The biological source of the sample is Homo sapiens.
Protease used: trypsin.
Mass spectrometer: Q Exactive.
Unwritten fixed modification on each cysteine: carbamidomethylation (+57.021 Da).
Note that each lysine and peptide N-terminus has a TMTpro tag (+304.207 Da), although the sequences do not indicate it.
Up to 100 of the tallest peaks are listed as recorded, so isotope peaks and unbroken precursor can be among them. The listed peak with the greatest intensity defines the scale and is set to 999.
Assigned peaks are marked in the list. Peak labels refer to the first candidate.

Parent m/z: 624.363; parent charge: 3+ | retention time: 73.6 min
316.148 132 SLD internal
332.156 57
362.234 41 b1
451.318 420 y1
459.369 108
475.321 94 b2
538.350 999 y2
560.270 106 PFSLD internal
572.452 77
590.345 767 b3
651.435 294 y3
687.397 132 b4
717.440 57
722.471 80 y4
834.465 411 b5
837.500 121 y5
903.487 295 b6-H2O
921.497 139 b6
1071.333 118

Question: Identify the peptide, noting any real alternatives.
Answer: GIDPFSLDALSK (99%)

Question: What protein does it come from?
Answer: T-complex protein 1 subunit zeta (CCT6A, P40227), residues 296 to 307.

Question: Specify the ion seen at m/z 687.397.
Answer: The ion b4 gives the peak at m/z 687.397; it corresponds to the first 4 residues (GIDP), charge 1+.